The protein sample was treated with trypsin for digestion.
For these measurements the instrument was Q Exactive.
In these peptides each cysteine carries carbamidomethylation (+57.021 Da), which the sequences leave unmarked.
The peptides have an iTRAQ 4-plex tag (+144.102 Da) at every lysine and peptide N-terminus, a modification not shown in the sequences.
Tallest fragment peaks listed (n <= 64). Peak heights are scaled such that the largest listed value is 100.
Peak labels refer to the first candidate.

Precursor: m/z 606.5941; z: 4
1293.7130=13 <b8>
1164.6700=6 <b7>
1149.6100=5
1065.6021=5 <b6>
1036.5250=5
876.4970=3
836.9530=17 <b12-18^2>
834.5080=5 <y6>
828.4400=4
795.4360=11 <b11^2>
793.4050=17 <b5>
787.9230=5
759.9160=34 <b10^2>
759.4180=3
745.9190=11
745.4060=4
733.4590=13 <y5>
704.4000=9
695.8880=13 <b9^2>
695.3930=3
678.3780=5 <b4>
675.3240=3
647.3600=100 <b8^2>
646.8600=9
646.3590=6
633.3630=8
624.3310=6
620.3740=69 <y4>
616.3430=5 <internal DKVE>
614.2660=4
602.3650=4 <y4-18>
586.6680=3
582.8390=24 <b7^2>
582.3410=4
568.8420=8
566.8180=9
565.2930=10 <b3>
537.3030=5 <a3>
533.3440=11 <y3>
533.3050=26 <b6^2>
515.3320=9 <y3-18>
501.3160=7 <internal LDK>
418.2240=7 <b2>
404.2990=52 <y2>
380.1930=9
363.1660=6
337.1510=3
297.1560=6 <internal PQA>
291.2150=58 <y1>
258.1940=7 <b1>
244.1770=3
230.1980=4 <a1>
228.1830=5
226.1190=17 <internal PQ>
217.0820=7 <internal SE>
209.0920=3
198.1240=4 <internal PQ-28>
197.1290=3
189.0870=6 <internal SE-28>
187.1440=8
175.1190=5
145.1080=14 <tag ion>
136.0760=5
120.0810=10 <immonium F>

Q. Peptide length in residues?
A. 17 amino acid residues.

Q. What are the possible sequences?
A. {"LCFLDKVEPQATISEIK": 0.99}

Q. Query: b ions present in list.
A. b1, b2, b3, b4, b5, b6, b7, b8, b9, b10 and b11.

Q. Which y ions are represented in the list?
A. y1, y2, y3, y4, y5 and y6.

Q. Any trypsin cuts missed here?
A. Yes: after K6 (1 in all).

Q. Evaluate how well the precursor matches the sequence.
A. The error is -1.4 ppm relative to the theoretical m/z of 606.5950.